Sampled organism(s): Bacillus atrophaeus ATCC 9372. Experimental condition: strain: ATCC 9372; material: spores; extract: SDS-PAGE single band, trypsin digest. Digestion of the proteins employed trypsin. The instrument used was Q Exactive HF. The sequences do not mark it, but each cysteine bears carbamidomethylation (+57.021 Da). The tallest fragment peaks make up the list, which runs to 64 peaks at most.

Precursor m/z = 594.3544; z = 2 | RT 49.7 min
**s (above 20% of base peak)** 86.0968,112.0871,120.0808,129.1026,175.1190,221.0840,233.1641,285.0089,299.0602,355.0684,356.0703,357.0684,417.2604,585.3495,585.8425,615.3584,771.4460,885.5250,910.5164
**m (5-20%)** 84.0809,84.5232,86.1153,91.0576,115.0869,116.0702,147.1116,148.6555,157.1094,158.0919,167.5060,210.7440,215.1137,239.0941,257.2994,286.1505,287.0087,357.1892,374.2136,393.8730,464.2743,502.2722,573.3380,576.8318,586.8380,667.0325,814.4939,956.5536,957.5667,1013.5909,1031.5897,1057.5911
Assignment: IFRGVIQAAGR
Estimated probability: 0.99
Other contenders: none
Modifications: none | Molecular formula: C53H90N18O13 | Monoisotopic mass: 1186.6935 Da | Mass error: +0.6 ppm | Backbone bonds with an ion: 8 of 10 | Protein: Spore coat protein GerQ (BATR1942_16855, A0ABM5M289) | Residues: 129-139 | Neutral mass: 1186.694 Da | Order taken from the database: I1-F2, G4-V5
Labelled peaks:
86.0968  immonium L/I
112.0871  immonium R-NH3
120.0808  immonium F
157.1094  y1-H2O
158.0919  y1-NH3
175.1190  y1
215.1137  y2-NH3
233.1641  a2
286.1505  y3-NH3
357.1892  y4-NH3
374.2136  y4
417.2604  b3
464.2743  y9++
502.2722  y5
585.3495  precursor-H2O++
585.8425  precursor-NH3++
615.3584  y6
771.4460  y8
814.4939  b7
885.5250  b8
910.5164  y9-NH3
956.5536  b9
1013.5909  b10
1057.5911  y10-NH3